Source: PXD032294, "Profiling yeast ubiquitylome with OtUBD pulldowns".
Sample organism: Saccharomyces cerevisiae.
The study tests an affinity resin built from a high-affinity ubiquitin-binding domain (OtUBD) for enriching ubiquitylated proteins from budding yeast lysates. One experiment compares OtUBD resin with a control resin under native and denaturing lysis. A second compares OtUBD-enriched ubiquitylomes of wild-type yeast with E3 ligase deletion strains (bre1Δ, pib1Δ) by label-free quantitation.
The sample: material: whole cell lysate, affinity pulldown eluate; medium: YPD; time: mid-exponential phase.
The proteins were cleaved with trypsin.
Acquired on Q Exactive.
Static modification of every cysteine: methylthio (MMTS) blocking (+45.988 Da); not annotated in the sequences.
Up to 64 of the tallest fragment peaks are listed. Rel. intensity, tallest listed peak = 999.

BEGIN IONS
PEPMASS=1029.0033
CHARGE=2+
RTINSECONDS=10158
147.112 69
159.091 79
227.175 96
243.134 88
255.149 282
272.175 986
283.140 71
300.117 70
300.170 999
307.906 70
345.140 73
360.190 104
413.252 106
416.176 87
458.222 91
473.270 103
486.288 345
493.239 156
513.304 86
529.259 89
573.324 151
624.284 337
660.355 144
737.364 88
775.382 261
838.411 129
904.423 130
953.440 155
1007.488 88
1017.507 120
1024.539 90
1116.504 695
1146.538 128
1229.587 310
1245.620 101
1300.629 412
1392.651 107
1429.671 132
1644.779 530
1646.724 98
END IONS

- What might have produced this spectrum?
  WLISQEAIYDTIMNMTK
Match confidence: very strong, 99%

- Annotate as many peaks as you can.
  {"147.112": "y1", "159.091": "imm W", "227.175": "internal LI", "272.175": "a2", "300.170": "b2", "345.140": "internal SQE", "413.252": "b3", "416.176": "internal SQEA", "458.222": "internal ISQE", "493.239": "y4", "624.284": "y5", "737.364": "y6", "838.411": "y7", "953.440": "y8", "1116.504": "y9", "1229.587": "y10", "1300.629": "y11", "1429.671": "y12", "1644.779": "y14"}